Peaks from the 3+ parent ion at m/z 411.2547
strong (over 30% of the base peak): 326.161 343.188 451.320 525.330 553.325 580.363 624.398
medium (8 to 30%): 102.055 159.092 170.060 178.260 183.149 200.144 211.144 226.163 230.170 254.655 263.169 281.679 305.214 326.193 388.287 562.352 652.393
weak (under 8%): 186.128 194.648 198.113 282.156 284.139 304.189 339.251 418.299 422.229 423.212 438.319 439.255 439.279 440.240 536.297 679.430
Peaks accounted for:
451.320,y1 +K[TMTpro]
226.163,y1 2+
580.363,y2 +E
679.430,y3 +V
343.188,b2 +WR
440.240,b3 +P
553.325,b4 +L
652.393,b5 +V
562.352,y2-H2O
281.679,y2-H2O 2+
326.161,b2-NH3
422.229,b3-H2O
423.212,b3-NH3
536.297,b4-NH3
525.330,a4
624.398,a5
183.149,int(PL-CO)
211.144,int(PL)
439.255,int(PLVE)
102.055,Imm-E
159.092,Imm-W
305.214,cleaved tag
Suggested sequence: WRPLVEK[TMTpro] (98%)
Formula: C52[13C]7H95N13[15N]2O13; Error: +1.1 ppm; Intensity explained: 78%; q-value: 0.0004; Protein: Ubiquinol-cytochrome c reductase complex assembly factor 1 (Uqcc1, Q9CWU6); Position in protein: 271-277; Species: Mus musculus

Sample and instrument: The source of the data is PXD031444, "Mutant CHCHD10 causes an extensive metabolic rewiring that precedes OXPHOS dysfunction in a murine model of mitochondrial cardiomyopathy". This one is from Mus musculus. Recorded for this sample: material: heart. The protease used was trypsin. Fragmentation: HCD; instrument: Orbitrap Fusion Lumos.